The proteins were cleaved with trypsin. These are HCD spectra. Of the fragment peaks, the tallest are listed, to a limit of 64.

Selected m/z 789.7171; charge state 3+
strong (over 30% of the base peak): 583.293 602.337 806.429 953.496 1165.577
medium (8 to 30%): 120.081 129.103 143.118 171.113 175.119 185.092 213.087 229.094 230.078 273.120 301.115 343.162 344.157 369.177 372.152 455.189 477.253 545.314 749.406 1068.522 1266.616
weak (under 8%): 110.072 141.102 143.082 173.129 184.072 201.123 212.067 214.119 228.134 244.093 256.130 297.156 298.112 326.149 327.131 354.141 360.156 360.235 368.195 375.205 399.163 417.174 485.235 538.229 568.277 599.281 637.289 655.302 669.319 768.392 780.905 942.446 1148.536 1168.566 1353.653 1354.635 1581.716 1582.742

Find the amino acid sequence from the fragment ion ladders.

Neutral precursor mass: 2366.129 Da, from m/z 789.7171 at charge 3+.

y ladder from the C-terminus, baseline water + proton = 19.018:
y1 175.119: +156.101 = R
y2 360.235: +185.116 = K(+57.02)
y4 545.314: +185.079 = maybe A + N, or G + Q; order not shown
y5 602.337: +57.023 = G
y6 749.406: +147.069 = F
y7 806.429: +57.023 = G
y8 953.496: +147.067 = F
y9 1068.522: +115.026 = D
y10 1165.577: +97.055 = P
y11 1266.616: +101.039 = T
y12 1353.653: +87.037 = S
Remaining mass between the last y ion and MH+: 1013.48 = residues not identified by this step

b ions in order from the N-terminus, measured from a proton (1.007):
b2 171.113: +170.106 = maybe A + V, or G + L/I; order not shown
b3 228.134: +57.021 = G
b4 343.162: +115.028 = D
b6 485.235: +142.073 = tentatively A + A

Between the cleavages of b 485.235 and y 1353.653, by the precursor mass: 529.26 = residues not identified by this step

Combined: [gap 170.106]GD[gap 142.073][gap 529.26]STPDFGFG[gap 185.079]K(+57.02)R. These steps give only the mass of each gap.

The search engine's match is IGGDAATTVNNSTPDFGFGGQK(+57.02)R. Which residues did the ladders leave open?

IG accounts for the 170.106 gap (calc. 170.106).
AA accounts for the 142.073 gap (calc. 142.074).
TTVNN accounts for the 529.26 gap (calc. 529.250).
GQ accounts for the 185.079 gap (calc. 185.080).
The whole peptide comes to 2366.125 Da, against 2366.129 measured.

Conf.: high, 90%
Fragment annotation: 120.081 F immonium, 143.082 internal AA, 143.118 a2, 171.113 b2, 173.129 internal TV-28, 175.119 y1, 185.092 internal PD-28, 201.123 internal TV, 213.087 internal PD, 214.119 internal VN, 228.134 b3, 229.094 internal NN, 230.078 internal GGD, 244.093 internal GDA, 301.115 internal GGDA, 343.162 b4, 360.156 internal PDF, 360.235 y2, 375.205 y6(2+), 417.174 internal NNST, 477.253 y8(2+), 485.235 b6, 545.314 y4, 568.277 b7-18, 583.293 y10(2+), 602.337 y5, 669.319 b8-18, 749.406 y6, 768.392 b9-18, 806.429 y7, 953.496 y8, 1068.522 y9, 1165.577 y10, 1266.616 y11, 1353.653 y12